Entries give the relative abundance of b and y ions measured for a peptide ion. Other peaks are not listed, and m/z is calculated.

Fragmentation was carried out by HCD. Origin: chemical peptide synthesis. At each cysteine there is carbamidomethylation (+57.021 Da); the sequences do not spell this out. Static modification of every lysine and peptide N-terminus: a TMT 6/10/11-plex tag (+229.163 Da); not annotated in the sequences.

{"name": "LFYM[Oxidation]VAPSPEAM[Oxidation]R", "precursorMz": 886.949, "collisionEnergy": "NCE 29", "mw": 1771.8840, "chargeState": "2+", "peak_list": [[175.119, 308, "y1"], [343.254, 1000, "b1"], [393.191, 231, "y3"], [490.323, 769, "b2"], [619.287, 77, "y5"], [653.386, 461, "b3"], [800.421, 308, "b4"], [803.372, 385, "y7"], [874.409, 231, "y8"], [899.490, 308, "b5"], [970.527, 461, "b6"], [973.477, 77, "y9"]]}

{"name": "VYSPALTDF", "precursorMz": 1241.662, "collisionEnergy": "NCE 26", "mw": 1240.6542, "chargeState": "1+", "peak_list": [[329.239, 260, "b1"], [492.302, 380, "b2"], [579.334, 900, "b3"], [663.335, 320, "y6"], [747.424, 420, "b5"], [750.367, 70, "y7"], [860.508, 730, "b6"], [913.430, 80, "y8"], [961.556, 390, "b7"], [1076.583, 1000, "b8"]]}

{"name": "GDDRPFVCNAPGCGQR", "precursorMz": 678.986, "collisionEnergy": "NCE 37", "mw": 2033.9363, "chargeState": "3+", "peak_list": [[175.119, 631, "y1"], [337.177, 316, "b4²⁺"], [337.656, 158, "y6²⁺"], [360.199, 105, "y3"], [402.219, 631, "b2"], [459.238, 53, "b6²⁺"], [508.772, 105, "b7²⁺"], [517.246, 421, "b3"], [520.230, 53, "y4"], [577.251, 158, "y5"], [588.787, 105, "b8²⁺"], [645.809, 631, "b9²⁺"], [674.304, 947, "y6"], [681.327, 737, "b10²⁺"], [729.854, 53, "b11²⁺"], [745.341, 263, "y7"], [758.364, 263, "b12²⁺"], [759.856, 579, "y13²⁺"], [817.370, 1000, "y14²⁺"], [838.380, 158, "b13²⁺"], [859.384, 263, "y8"], [866.890, 158, "b14²⁺"], [930.920, 263, "b15²⁺"], [1019.415, 421, "y9"], [1118.483, 158, "y10"], [1265.551, 53, "y11"], [1362.604, 368, "y12"]]}

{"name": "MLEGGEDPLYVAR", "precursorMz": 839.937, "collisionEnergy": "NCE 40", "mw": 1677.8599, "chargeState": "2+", "peak_list": [[175.119, 280, "y1"], [246.156, 60, "y2"], [345.224, 40, "y3"], [361.211, 310, "b1"], [474.295, 140, "b2"], [508.288, 40, "y4"], [603.337, 130, "b3"], [621.372, 10, "y5"], [660.359, 50, "b4"], [717.380, 80, "b5"], [718.425, 1000, "y6"], [833.452, 10, "y7"], [846.423, 80, "b6"], [961.450, 380, "b7"], [1058.503, 20, "b8"], [1076.537, 50, "y10"], [1171.587, 40, "b9"], [1205.580, 20, "y11"], [1318.664, 20, "y12"]]}

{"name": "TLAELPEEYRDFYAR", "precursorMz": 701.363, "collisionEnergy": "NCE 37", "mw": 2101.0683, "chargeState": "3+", "peak_list": [[175.119, 600, "y1"], [246.156, 40, "y2"], [331.218, 190, "b1"], [409.219, 50, "y3"], [414.212, 20, "y6²⁺"], [444.302, 190, "b2"], [495.743, 560, "y7²⁺"], [515.339, 320, "b3"], [556.288, 460, "y4"], [560.265, 200, "y8²⁺"], [644.382, 1000, "b4"], [671.315, 170, "y5"], [673.312, 140, "y10²⁺"], [716.388, 40, "b10²⁺"], [729.854, 330, "y11²⁺"], [757.466, 470, "b5"], [773.901, 270, "b11²⁺"], [794.376, 50, "y12²⁺"], [829.894, 130, "y13²⁺"], [847.435, 90, "b12²⁺"], [886.436, 170, "y14²⁺"], [928.967, 150, "b13²⁺"], [964.486, 160, "b14²⁺"], [983.561, 80, "b7"], [990.479, 20, "y7"], [1112.604, 70, "b8"], [1119.522, 10, "y8"], [1345.617, 40, "y10"]]}

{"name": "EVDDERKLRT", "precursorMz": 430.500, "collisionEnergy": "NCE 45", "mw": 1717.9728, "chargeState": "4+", "peak_list": [[120.066, 60, "y1"], [276.167, 100, "y2"], [301.541, 40, "y5³⁺"], [344.556, 240, "y6³⁺"], [359.213, 1000, "b1"], [373.758, 200, "y4²⁺"], [382.898, 40, "y7³⁺"], [389.251, 170, "y3"], [421.240, 10, "y8³⁺"], [444.250, 20, "b7³⁺"], [454.263, 10, "y9³⁺"], [458.281, 260, "b2"], [487.243, 20, "b6²⁺"], [573.308, 380, "b3"], [688.335, 360, "b4"], [817.378, 10, "b5"]]}